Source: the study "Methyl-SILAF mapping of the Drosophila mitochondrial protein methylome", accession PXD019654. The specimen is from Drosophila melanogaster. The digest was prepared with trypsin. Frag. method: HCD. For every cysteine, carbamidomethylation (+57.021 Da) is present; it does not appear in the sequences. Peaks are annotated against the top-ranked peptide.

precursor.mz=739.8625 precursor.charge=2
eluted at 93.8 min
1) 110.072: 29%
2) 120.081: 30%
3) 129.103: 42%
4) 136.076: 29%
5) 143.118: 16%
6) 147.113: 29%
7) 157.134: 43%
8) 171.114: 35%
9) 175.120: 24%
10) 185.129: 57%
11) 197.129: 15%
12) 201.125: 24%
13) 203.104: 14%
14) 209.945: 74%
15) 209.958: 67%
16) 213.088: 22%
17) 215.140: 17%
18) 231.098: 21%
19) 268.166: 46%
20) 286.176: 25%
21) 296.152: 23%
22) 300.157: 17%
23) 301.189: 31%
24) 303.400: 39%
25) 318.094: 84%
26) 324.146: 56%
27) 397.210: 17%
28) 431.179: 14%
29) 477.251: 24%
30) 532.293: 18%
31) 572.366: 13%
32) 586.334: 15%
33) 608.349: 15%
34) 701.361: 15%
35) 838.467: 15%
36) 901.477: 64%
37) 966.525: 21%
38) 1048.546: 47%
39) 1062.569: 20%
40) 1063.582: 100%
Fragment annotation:
ion	m/z
Imm-F	120.08
y1-H2O	129.10
y1	147.11
y3	301.19
b3	318.09
b4	431.18
y5	586.33
y6	701.36
y8	901.48
y9	1048.55
Assignment: SDDLFSLDREPGK - almost certain
Modified residues: none
Formula: C63H99N17O24
Calculated mass: 1477.7049 Da
Matched intensity: 28%
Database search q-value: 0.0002
Source protein: Thioredoxin reductase 1, mitochondrial (Trxr1, P91938)
Organism: Drosophila melanogaster
Order not shown by the fragments: S1-D3, S6-L7, R9-E10, P11-G12